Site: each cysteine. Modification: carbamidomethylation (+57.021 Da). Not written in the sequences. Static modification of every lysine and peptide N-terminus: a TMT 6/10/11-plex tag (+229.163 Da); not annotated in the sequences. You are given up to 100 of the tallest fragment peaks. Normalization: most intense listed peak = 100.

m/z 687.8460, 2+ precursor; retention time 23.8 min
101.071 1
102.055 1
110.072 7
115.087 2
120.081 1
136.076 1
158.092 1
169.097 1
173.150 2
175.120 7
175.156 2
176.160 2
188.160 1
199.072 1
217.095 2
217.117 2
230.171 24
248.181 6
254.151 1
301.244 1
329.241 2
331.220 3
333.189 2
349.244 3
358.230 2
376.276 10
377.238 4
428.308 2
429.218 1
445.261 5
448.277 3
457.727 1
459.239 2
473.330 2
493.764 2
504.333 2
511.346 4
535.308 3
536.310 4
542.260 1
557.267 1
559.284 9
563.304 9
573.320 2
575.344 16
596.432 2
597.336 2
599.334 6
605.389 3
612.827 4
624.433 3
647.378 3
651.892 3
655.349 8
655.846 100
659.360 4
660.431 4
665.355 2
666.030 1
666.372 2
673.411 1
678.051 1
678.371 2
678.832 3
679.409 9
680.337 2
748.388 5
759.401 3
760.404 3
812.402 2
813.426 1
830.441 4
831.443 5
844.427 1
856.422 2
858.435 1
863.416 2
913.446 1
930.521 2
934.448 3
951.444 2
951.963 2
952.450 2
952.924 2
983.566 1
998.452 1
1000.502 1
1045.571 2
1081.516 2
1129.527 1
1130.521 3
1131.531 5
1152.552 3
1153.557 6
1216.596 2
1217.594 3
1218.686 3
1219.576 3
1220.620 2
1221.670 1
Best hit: FADM[Oxidation]ECK - strong
PTMs: oxidation on M4
Mass error: +3.6 ppm
Explained intensity: 43%
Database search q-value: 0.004
Taxon: Rattus norvegicus
Neutral mass: 1373.677 Da
Order not fixed by the main ion series: none
Ion assignments: 655.846 p-CH4SO++, 230.171 cleaved tag, 376.276 y_1, 563.304 b_3, 748.388 y_4-CH4SO, 536.310 y_2, 377.238 b_1, 934.448 y_6-CH4SO, 535.308 a_3, 349.244 a_1, 448.277 b_2, 665.355 y_3, 863.416 y_5-CH4SO, 102.055 imm. E, 998.452 y_6, 120.081 imm. F
Probably co-isolated: QSPGPCGSEVATVPETGR/3 at m/z 686.68, with 175.120 y_1, 333.189 y_3, 445.261 b_2, 559.284 y_5, 599.334 b_4, 759.401 y_7, 830.441 y_8, 856.422 b_6, 913.446 b_7

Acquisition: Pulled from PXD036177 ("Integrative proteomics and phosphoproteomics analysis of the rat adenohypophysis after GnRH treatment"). Sample organism: Rattus norvegicus. Sample details: material: adenohypophysis; multiplexed conditions: negative control and GnRH (gonadorelin) treated. The protein sample was treated with trypsin for digestion. Instrument used: Q Exactive HF. Fragmentation used: HCD.